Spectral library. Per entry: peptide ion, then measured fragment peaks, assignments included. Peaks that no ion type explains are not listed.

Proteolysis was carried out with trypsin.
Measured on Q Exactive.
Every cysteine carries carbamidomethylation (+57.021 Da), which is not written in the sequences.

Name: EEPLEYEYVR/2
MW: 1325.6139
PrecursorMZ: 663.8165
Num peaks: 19
102.06 22 a1
112.09 3 imm(R-NH3)
136.08 14 imm(Y)
158.09 13 y1-NH3
175.12 49 y1
231.10 27 a2
241.08 7 b2-H2O
257.16 7 y2-NH3
259.09 11 b2
338.13 11 b3-H2O
340.19 19 internal EPL
420.23 3 y3-NH3
437.25 21 y3
566.30 16 y4
729.36 63 y5
840.39 12 y6-H2O
858.40 100 y6
971.48 66 y7
1068.54 41 y8
Posterior probability: 0.99

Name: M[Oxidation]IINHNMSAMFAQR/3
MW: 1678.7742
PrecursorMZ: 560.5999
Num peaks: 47
104.05 47 imm(M)
110.07 77 imm(H)
112.09 4 imm(R-NH3)
120.08 51 imm(F)
158.09 9 y1-NH3
159.08 4 internal SA
175.09 3 internal AM-CO
175.12 40 y1
197.13 2 b2-CH4SO
200.10 10 internal AQ
203.08 4 internal AM
219.11 5 internal FA
224.11 6 internal NH-CO
233.13 75 a2
251.12 9 internal MF-CO
252.11 32 internal NH
261.13 9 b2
272.11 3 internal MSA-H2O
279.12 3 internal MF
286.15 16 y2-NH3
290.12 5 internal MSA
303.18 14 y2
310.21 6 b3-CH4SO
313.16 3 b5²⁺
350.15 4 internal AMF
357.19 14 y3-NH3
365.19 12 internal INH
366.15 6 internal NHN
374.21 52 b3
424.25 7 b4-CH4SO
462.21 3 y8-H2O²⁺
479.23 9 internal INHN
504.25 3 y4-NH3
521.28 100 y4
596.77 4 y10²⁺
597.32 3 a5
625.31 5 b5
652.32 62 y5
675.36 67 b6-CH4SO
723.36 72 y6
739.35 26 b6
792.38 5 y7-H2O
810.39 94 y7
941.44 36 y8
957.43 4 b8
1038.44 5 y9-NH3
1055.48 47 y9
Posterior probability: 0.99